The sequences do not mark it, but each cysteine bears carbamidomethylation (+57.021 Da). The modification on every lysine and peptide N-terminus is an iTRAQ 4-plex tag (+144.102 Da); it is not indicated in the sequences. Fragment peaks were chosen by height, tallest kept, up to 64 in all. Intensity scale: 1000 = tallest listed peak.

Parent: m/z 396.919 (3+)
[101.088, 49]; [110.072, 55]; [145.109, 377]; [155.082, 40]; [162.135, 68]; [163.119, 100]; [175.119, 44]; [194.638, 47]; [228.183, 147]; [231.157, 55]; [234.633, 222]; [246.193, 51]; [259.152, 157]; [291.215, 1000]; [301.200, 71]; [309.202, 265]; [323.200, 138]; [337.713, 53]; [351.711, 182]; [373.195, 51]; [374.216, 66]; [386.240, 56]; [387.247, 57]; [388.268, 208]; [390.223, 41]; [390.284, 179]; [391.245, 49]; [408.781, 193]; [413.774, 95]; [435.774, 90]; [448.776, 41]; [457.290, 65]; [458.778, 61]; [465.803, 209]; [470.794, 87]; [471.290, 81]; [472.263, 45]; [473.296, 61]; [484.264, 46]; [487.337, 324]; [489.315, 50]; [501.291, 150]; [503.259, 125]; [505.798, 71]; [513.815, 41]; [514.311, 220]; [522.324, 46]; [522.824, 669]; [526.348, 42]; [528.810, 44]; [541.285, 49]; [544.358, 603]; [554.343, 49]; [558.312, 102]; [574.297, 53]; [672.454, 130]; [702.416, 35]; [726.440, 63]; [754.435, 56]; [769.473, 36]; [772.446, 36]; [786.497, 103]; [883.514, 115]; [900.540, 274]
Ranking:
#1 NNKGPVK, 0.99
Mods: only the fixed ones
Monoisotopic mass: 1187.7352 Da
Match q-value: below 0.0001
Measured neutral mass: 1187.735 Da
Order taken from the database: none
Annotation:
[101.088, 49] ?; [110.072, 55] ?; [145.109, 377] whole tag; [155.082, 40] ?; [162.135, 68] ?; [163.119, 100] ?; [175.119, 44] ?; [194.638, 47] ?; [228.183, 147] ?; [231.157, 55] a(1); [234.633, 222] ?; [246.193, 51] ?; [259.152, 157] b(1); [291.215, 1000] y(1); [301.200, 71] ?; [309.202, 265] ?; [323.200, 138] b(3)^2; [337.713, 53] ?; [351.711, 182] b(4)^2; [373.195, 51] b(2); [374.216, 66] ?; [386.240, 56] ?; [387.247, 57] ?; [388.268, 208] ?; [390.223, 41] ?; [390.284, 179] y(2); [391.245, 49] p-NH3^3; [408.781, 193] y(5)^2; [413.774, 95] ?; [435.774, 90] ?; [448.776, 41] ?; [457.290, 65] y(6)-NH3^2; [458.778, 61] ?; [465.803, 209] y(6)^2; [470.794, 87] ?; [471.290, 81] ?; [472.263, 45] ?; [473.296, 61] ?; [484.264, 46] ?; [487.337, 324] y(3); [489.315, 50] ?; [501.291, 150] ?; [503.259, 125] ?; [505.798, 71] ?; [513.815, 41] ?; [514.311, 220] ?; [522.324, 46] ?; [522.824, 669] ?; [526.348, 42] y(4)-H2O; [528.810, 44] ?; [541.285, 49] ?; [544.358, 603] y(4); [554.343, 49] ?; [558.312, 102] ?; [574.297, 53] ?; [672.454, 130] ?; [702.416, 35] b(4); [726.440, 63] ?; [754.435, 56] ?; [769.473, 36] ?; [772.446, 36] ?; [786.497, 103] ?; [883.514, 115] ?; [900.540, 274] ?

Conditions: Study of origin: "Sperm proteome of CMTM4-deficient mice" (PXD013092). The sample is from Mus musculus. The sample: material: sperm; itraq mix: Cmtm4 knockout and wild type. Protein cleavage by trypsin. Acquired on Q Exactive.